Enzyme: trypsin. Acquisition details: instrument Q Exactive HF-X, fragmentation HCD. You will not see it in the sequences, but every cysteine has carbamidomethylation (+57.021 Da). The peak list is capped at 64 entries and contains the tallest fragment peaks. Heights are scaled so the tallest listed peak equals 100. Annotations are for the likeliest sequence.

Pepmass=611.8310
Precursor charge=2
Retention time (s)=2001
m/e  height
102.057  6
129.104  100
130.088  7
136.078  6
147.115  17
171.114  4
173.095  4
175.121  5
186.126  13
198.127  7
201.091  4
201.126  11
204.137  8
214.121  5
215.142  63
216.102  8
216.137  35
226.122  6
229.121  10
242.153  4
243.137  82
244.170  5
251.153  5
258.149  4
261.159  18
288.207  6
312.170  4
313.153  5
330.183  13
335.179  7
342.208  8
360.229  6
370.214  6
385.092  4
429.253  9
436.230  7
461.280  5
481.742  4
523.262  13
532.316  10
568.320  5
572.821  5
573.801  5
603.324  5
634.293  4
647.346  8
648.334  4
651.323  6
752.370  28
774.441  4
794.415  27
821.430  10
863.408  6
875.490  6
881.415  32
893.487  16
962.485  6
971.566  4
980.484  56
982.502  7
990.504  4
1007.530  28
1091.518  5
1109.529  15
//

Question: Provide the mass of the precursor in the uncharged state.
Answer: Neutral mass: 1221.647 Da; formula: (m/z − 1.00728) × 2.

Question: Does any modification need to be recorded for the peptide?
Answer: No, there is none to report.

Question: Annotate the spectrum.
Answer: y1 147.12 | y2 261.16 | y3 360.23 | y4 461.28 | y5 532.32 | y6 647.35 | y7 794.42 | y8 893.49 | y9 1007.53 | y10(2+) 568.32 | b2 216.14 | b3 330.18 | b4 429.25 | y1-H2O 129.10 | y1-NH3 130.09 | y5-NH3(2+) 258.15 | y9-NH3 990.50 | b2-H2O 198.13 | b3-H2O 312.17 | b3-NH3 313.15 | precursor-NH3(2+) 603.32

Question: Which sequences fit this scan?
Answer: SKNVFDATVNK (prob. 99%)
Apparently also in the isolation window: IEVETQSTMGK/2 at m/z 611.81, with y2 204.14 | b2 243.14 | y3 335.18 | b3 342.21 | y4 436.23 | y5 523.26 | y6 651.32 | y7 752.37 | y8 881.42 | y9 980.48 | y10 1109.53